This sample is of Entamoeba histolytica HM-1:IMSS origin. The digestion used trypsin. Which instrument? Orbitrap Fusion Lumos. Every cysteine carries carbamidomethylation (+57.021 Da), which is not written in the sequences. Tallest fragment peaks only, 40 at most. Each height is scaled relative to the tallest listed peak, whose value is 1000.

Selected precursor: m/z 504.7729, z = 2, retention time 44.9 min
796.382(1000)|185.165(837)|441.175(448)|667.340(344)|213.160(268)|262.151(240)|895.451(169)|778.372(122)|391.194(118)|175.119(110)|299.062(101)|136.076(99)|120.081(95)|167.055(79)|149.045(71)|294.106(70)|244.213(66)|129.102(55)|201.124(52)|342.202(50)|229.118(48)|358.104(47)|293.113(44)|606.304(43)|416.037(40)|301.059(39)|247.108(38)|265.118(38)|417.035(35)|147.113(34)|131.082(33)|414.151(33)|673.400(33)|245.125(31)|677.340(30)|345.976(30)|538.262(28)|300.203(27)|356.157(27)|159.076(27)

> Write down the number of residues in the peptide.
8 amino acid residues.

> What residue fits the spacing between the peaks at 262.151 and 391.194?
The distance between the peaks is 129.043, which fits the residue mass of glutamate (E), 129.043.

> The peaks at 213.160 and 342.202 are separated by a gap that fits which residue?
They sit 129.042 apart, and that matches glutamate (E) (residue mass 129.043).

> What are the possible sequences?
1. LVEYIESR 99%

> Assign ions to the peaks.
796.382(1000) y6|185.165(837) a2|441.175(448) ?|667.340(344) y5|213.160(268) b2|262.151(240) y2|895.451(169) y7|778.372(122) y6-H2O|391.194(118) y3|175.119(110) y1|299.062(101) ?|136.076(99) Imm-Y|120.081(95) ?|167.055(79) ?|149.045(71) ?|294.106(70) ?|244.213(66) ?|129.102(55) ?|201.124(52) int(VE-CO)|342.202(50) b3|229.118(48) int(VE)|358.104(47) ?|293.113(44) int(EY)|606.304(43) ?|416.037(40) ?|301.059(39) ?|247.108(38) ?|265.118(38) int(EY-CO)|417.035(35) ?|147.113(34) ?|131.082(33) ?|414.151(33) ?|673.400(33) ?|245.125(31) y2-NH3|677.340(30) ?|345.976(30) ?|538.262(28) ?|300.203(27) ?|356.157(27) ?|159.076(27) ?

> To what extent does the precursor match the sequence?
We calculate m/z 504.7717, so the error is +2.5 ppm.